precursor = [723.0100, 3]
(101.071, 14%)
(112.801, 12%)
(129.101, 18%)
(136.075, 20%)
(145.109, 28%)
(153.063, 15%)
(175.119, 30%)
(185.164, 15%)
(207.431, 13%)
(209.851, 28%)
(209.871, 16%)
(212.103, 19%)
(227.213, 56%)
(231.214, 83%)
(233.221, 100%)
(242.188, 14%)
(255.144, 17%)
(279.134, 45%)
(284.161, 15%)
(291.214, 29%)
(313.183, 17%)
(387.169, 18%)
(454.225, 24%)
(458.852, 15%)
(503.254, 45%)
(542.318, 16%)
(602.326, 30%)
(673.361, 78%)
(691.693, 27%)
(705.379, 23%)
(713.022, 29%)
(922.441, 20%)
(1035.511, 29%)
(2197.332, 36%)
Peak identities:
- imm Y, 136.075
- tag ion, 145.109
- y1, 175.119
- y2-NH3, 255.144
- b6++, 454.225
- y5, 503.254
- b3, 542.318
- y6, 602.326
- y7, 673.361
- b4, 705.379
- b8, 1035.511
Leading candidate: (+144.10)-LFHYSDAGPNC(+45.99)VAVGSSPR
Probability correct: 90%
Other possibilities: none close
Formula: C91[13C]3H143N26[15N]O28S2
Calculated mass: 2166.0108 Da
Precursor error: -1.2 ppm
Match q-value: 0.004

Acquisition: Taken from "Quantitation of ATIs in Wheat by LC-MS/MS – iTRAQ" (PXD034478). The study's record names Triticum aestivum and Triticum turgidum subsp. durum. Amylase/trypsin inhibitors (ATIs) were silenced in common wheat (Bobwhite, by RNAi) and durum wheat (Svevo, by CRISPR-Cas9 editing), and controls and silenced lines were compared by several LC-MS/MS quantitation approaches. In this iTRAQ dataset each durum or common wheat repetition combined the control cultivar (two channels) and one silenced line (two channels) in a 4-plex, fractionated into 12 high-pH fractions. Experimental condition: material: wholemeal flour (grain); extract: total extractable protein (50% 1-propanol, Tris-HCl, DTT), tryptic peptides; itraq mix: control cultivar (114, 116) and ATI-silenced line (115, 117). Protein digestion was performed with trypsin. The mass spectrometer was Q Exactive HF.